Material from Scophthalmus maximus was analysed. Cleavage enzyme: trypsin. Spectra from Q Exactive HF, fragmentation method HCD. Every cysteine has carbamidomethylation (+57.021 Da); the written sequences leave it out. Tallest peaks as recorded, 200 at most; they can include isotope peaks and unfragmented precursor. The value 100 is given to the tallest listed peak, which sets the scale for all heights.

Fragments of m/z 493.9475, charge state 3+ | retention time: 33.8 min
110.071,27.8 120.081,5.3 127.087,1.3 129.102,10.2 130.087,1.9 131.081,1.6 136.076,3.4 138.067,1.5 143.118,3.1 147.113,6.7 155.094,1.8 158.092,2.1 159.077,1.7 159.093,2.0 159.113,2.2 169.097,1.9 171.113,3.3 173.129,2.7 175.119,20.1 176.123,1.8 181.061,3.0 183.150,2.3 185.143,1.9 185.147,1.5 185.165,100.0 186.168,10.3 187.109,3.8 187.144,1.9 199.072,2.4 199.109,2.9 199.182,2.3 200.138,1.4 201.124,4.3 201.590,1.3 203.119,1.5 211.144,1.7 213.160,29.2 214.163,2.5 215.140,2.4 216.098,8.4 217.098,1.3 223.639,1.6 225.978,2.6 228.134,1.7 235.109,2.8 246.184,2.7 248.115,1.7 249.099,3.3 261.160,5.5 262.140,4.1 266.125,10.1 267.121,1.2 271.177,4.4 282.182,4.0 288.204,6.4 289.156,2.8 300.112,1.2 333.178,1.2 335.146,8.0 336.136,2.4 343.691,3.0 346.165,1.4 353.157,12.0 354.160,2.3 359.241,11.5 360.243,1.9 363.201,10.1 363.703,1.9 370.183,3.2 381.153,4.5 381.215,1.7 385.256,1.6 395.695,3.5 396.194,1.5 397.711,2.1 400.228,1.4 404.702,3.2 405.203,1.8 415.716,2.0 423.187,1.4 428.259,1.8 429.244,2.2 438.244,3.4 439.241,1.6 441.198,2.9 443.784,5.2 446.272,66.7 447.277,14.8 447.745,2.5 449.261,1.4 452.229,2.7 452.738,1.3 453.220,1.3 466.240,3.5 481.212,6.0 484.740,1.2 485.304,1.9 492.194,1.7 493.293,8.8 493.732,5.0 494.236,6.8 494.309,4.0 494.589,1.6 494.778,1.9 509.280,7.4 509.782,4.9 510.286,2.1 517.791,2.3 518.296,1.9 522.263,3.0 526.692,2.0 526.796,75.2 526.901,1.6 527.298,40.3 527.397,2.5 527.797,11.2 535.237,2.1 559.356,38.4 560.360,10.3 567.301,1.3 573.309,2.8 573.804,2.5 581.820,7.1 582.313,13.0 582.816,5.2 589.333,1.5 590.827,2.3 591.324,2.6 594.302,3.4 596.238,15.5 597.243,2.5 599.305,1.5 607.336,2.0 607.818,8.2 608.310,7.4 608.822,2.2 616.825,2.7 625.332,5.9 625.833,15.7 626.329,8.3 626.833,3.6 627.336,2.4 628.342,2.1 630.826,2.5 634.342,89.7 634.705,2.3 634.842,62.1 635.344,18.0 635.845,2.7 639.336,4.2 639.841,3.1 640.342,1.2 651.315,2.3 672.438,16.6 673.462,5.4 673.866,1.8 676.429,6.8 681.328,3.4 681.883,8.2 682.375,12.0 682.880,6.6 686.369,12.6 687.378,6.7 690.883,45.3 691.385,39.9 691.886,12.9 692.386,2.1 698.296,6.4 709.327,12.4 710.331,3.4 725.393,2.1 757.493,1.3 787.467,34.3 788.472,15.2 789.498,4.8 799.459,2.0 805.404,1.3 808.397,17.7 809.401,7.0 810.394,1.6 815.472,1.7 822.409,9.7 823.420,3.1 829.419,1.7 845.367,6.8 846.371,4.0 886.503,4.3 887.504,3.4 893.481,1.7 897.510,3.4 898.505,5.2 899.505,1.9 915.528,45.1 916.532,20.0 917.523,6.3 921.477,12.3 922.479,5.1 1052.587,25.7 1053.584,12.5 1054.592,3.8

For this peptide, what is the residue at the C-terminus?
Residue: arginine (R).

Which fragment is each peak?
175.119	y1+
288.204	y2+
359.241	y3+
446.272	y4+
223.639	y4++
559.356	y5+
672.438	y6+
787.467	y7+
915.528	y8+
1052.587	y9+
526.796	y9++
590.827	y10++
634.342	y11++
690.883	y12++
213.160	b2+
808.397	b7+
404.702	b7++
921.477	b8+
517.791	b9++
158.092	y1-NH3+
271.177	y2-NH3+
428.259	y4-H2O+
429.244	y4-NH3+
897.510	y8-H2O+
898.505	y8-NH3+
449.261	y8-H2O++
581.820	y10-H2O++
582.313	y10-NH3++
625.332	y11-H2O++
625.833	y11-NH3++
681.883	y12-H2O++
682.375	y12-NH3++
282.182	b3-H2O+
395.695	b7-H2O++
185.165	a2+
893.481	a8+
131.081	int. SA-CO
159.077	int. SA
173.129	int. LS-CO
201.124	int. LS
216.098	int. SQ
266.125	int. QH
335.146	int. SQH-H2O
353.157	int. SQH
381.153	int. HQD
466.240	int. LSQH
481.212	int. SQHQ
494.236	int. HQDL
110.071	Imm-H
176.123	y1+ isotope
186.168	a2+ isotope
214.163	b2+ isotope
354.160	int. SQH isotope
360.243	y3+ isotope
396.194	b7-H2O++ isotope
405.203	b7++ isotope
447.277	y4+ isotope
518.296	b9++ isotope
527.298	y9++ isotope
527.797	y9++ 2nd isotope
560.360	y5+ isotope
582.816	y10-NH3++ isotope
591.324	y10++ isotope
634.842	y11++ isotope
635.344	y11++ 2nd isotope
635.845	y11++ 3rd isotope
682.880	y12-NH3++ isotope
691.385	y12++ isotope
691.886	y12++ 2nd isotope
692.386	y12++ 3rd isotope
788.472	y7+ isotope
809.401	b7+ isotope
899.505	y8-NH3+ isotope
916.532	y8+ isotope
922.479	b8+ isotope
1053.584	y9+ isotope
1054.592	y9+ 2nd isotope

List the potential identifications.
{"VLSQHQDLLSAIR": "confident, 99%"}